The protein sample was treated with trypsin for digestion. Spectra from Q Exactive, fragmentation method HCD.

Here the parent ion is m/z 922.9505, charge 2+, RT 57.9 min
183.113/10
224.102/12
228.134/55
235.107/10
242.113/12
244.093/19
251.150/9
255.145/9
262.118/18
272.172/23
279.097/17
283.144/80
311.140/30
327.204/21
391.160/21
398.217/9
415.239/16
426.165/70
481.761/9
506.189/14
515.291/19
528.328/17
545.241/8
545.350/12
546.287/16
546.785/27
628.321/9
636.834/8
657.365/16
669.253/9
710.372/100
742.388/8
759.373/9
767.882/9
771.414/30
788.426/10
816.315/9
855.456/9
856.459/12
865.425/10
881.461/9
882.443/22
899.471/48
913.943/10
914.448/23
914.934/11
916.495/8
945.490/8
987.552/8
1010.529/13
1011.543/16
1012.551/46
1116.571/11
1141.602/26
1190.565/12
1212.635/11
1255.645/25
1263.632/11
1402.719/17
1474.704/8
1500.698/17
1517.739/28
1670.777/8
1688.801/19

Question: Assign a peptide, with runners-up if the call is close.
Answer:
1. FYDFNEIQNEITRR	0.99

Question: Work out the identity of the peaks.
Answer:
ion	m/z
y4	545.350
y7	916.495
y8++	515.291
y10++	636.834
y11++	710.372
y12++	767.882
b2	311.140
b3	426.165
b6	816.315
b13	1670.777
y3-NH3	415.239
y4-NH3	528.328
y5-NH3	657.365
y6-NH3	771.414
y7-NH3	899.471
y8-NH3	1012.551
y9-NH3	1141.602
y10-NH3	1255.645
y10-NH3++	628.321
y12-NH3	1517.739
y12-NH3++	759.373
a2	283.144
prec-H2O++	913.943
int. NE	244.093
int. FN	262.118
int. YD	279.097
int. FNE	391.160
int. DFNE	506.189

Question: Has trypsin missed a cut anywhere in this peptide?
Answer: 1 missed: after R13.